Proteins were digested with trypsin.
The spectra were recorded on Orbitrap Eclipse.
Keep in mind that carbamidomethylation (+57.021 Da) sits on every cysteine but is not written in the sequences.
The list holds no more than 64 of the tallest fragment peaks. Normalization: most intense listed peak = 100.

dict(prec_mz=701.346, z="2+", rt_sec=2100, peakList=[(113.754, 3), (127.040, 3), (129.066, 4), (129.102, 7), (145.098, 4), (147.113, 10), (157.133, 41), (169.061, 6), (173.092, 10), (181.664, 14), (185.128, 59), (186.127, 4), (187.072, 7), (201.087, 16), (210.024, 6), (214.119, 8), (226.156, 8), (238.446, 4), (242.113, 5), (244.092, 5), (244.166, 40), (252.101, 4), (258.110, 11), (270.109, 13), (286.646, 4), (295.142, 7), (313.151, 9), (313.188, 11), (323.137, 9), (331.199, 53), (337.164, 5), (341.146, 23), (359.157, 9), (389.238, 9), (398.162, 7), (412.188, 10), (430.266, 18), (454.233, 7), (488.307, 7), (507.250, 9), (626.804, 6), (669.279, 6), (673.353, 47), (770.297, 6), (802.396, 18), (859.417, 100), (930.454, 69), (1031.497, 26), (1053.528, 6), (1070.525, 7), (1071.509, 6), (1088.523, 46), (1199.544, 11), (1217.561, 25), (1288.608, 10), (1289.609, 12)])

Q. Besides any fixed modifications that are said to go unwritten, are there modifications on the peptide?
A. The answer is no.

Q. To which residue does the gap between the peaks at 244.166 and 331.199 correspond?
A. Measured gap 87.033 versus residue mass 87.032: a match to serine (S).

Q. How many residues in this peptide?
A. Number of residues: 15.

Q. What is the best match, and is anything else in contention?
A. IAEGTAGEGGEVSPK
Reliability: 99%

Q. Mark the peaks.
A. y1 at 147.113; y2 at 244.166; y3 at 331.199; y4 at 430.266; y7 at 673.353; y8 at 802.396; y9 at 859.417; y10 at 930.454; y11 at 1031.497; y12 at 1088.523; y13 at 1217.561; y14 at 1288.608; b2 at 185.128; y1-H2O at 129.102; y2-H2O at 226.156; y3-H2O at 313.188; y11-H2O(2+) at 507.250; b5-H2O at 454.233; a2 at 157.133; internal-AG at 129.066; internal-TA-CO at 145.098; internal-EG-H2O at 169.061; internal-TA at 173.092; internal-EG at 187.072; internal-AE at 201.087; internal-GEG at 244.092; internal-AEG at 258.110; internal-AEGT at 359.157; y14 13C at 1289.609

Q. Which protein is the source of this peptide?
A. 2-isopropylmalate synthase (leuA, P9WQB3), residues 464 to 478.

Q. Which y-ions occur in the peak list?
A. y1, y2, y3, y4, y7, y8, y9, y10, y11, y12, y13 and y14.

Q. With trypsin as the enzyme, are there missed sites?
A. The peptide contains none.

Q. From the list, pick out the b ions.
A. b2.